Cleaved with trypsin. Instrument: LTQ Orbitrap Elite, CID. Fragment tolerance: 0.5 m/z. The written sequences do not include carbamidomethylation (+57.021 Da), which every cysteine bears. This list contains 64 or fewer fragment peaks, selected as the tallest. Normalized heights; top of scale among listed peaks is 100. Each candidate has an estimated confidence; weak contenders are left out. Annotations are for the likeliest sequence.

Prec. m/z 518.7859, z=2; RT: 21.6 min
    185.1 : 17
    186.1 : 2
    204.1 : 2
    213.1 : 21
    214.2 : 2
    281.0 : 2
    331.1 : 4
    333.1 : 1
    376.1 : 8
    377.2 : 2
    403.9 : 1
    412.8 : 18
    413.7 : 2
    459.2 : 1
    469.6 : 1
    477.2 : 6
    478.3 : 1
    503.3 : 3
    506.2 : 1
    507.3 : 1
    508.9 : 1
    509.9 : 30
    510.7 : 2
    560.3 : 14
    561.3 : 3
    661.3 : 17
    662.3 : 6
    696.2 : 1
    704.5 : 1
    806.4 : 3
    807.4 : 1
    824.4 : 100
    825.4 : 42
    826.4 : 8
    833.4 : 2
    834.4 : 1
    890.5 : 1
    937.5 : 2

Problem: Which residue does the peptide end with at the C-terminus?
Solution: Lysine, i.e. K.

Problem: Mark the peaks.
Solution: 204.1 = y2 +GK | 333.1 = y3 +E | 503.3 = y4 +K[Acetyl] | 560.3 = y5 +G | 661.3 = y6 +T | 331.1 = y6++ | 824.4 = y7 +Y | 412.8 = y7++ | 213.1 = b2 +VI | 376.1 = b3 +Y | 477.2 = b4 +T | 833.4 = b7 +GK[Acetyl]E | 806.4 = y7-H2O | 185.1 = a2 | 509.9 = precursor-H2O++ | 377.2 = b3 iso1 | 478.3 = b4 iso1 | 561.3 = y5 iso1 | 662.3 = y6 iso1 | 825.4 = y7 iso1 | 834.4 = b7 iso1

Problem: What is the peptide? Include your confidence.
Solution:
* VIYTGK[Acetyl]EGK (confidence 0.99)

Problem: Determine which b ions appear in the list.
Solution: b2, b3, b4 and b7.

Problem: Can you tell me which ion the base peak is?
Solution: You are looking at y7 at m/z 824.4, which corresponds to the last 7 residues (YTGKEGK), charge 1+.

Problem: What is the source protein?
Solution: Methylcytosine dioxygenase TET2 (TET2, Q6N021), residues 1180 to 1188 (not unique: other genes encoding it, 1).

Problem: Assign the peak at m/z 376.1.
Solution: The ion b3 gives the peak at m/z 376.1; it corresponds to the first 3 residues (VIY), charge 1+.